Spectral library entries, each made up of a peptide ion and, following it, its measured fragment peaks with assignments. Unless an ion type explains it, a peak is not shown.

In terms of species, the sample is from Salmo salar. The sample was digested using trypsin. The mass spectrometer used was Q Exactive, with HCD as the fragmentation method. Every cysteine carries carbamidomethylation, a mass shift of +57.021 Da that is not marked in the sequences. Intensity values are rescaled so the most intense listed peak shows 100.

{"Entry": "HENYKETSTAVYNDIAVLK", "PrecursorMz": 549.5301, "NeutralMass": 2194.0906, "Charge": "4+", "ms2": [[136.076, 100.0, "imm Y"], [129.102, 20.5, "y1-H2O+"], [430.302, 20.2, "y4+"], [260.197, 19.4, "y2+"], [147.113, 18.5, "y1+"], [772.458, 17.9, "y7+"], [110.072, 17.4, "imm H"], [267.109, 11.6, "b2+"], [658.415, 10.8, "y6+"], [543.386, 9.9, "y5+"], [343.161, 9.9, "internal NDI"], [544.215, 9.8, "b4+"], [935.514, 9.4, "y8+"], [581.259, 8.6, "b10++"], [359.268, 8.6, "y3+"], [130.086, 8.5, "y1-NH3+"], [414.196, 7.8, "internal NDIA"], [393.140, 7.2, "internal YND"], [278.113, 6.8, "internal NY"], [572.258, 6.6, "b10-H2O++"], [300.156, 5.7, "internal DIA"], [536.741, 5.4, "b9-H2O++"], [171.113, 5.3, "internal AV"], [143.118, 4.9, "internal AV-CO"], [145.097, 4.6, "internal TA-CO"], [284.197, 4.4, "internal IAV"], [229.118, 4.3, "internal DI"], [783.347, 4.3, "b6-H2O+"], [201.123, 4.0, "internal DI-CO"], [801.348, 3.8, "b6+"], [173.092, 3.8, "internal TA"], [918.486, 3.7, "y8-NH3+"], [399.226, 3.7, "internal DIAV"], [884.385, 3.6, "b7-H2O+"], [902.392, 3.5, "b7+"], [230.077, 3.4, "internal ND"], [102.055, 3.4, "imm E"], [672.307, 3.4, "b5+"]]}
Certainty: almost certain, 99%